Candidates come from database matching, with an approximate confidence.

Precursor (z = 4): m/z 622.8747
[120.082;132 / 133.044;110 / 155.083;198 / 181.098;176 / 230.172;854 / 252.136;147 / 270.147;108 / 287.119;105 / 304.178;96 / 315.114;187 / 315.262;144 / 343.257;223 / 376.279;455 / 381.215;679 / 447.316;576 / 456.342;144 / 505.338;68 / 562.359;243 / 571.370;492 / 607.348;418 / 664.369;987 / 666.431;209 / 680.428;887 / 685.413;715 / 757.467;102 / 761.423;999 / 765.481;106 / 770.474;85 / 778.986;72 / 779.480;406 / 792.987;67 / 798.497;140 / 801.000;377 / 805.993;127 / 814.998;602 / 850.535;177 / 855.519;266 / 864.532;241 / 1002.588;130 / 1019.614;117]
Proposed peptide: [TMT6plex]-ILDNLGFK[TMT6plex]PTAVPGC[Carbamidomethyl]AK[TMT6plex]
Match confidence: 99%
Modifications: a TMT 6/10/11-plex tag on the N-terminus, a TMT 6/10/11-plex tag on K8, carbamidomethylation on C15 and a TMT 6/10/11-plex tag on K17 | Calculated mass: 2487.4492 Da | Share of listed intensity explained: 88% | Bond coverage: 15 of 16 | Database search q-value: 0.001 | From protein: Aspartokinase (Dhaf_3659, B8FQY9) | Location: 329-345 | Organism: Desulfitobacterium hafniense | Order taken from the database: P9-T10
Identified fragments:
[120.082;132 immonium F / 133.044;110 immonium C(cam) / 155.083;198 internal PG / 181.098;176 ? / 230.172;854 cleaved tag / 252.136;147 internal PTA-H2O / 270.147;108 internal PTA / 287.119;105 ? / 304.178;96 y3++ / 315.114;187 internal PGC[Carbamidomethyl] / 315.262;144 a1+ / 343.257;223 b1+ / 376.279;455 y1+ / 381.215;679 y5++ / 447.316;576 y2+ / 456.342;144 b2+ / 505.338;68 internal FK[TMT6plex] / 562.359;243 internal GFK[TMT6plex] / 571.370;492 b3+ / 607.348;418 y3+ / 664.369;987 y4+ / 666.431;209 ? / 680.428;887 b8++ / 685.413;715 b4+ / 757.467;102 ? / 761.423;999 y5+ / 765.481;106 ? / 770.474;85 b10-H2O++ / 778.986;72 ? / 779.480;406 b10++ / 792.987;67 ? / 798.497;140 b5+ / 801.000;377 ? / 805.993;127 b11-H2O++ / 814.998;602 b11++ / 850.535;177 ? / 855.519;266 b6+ / 864.532;241 b12++ / 1002.588;130 b7+ / 1019.614;117 ?]

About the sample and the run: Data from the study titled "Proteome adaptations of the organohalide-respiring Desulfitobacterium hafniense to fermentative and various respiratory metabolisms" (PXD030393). Source organism: Desulfitobacterium hafniense DCB-2. The sample: strain: DCB-2; material: cells; extract: OFF-Gel peptide fraction; fraction: 11. Cleaved with trypsin. The mass spectrometer used was Orbitrap Fusion Lumos, with HCD as the fragmentation method.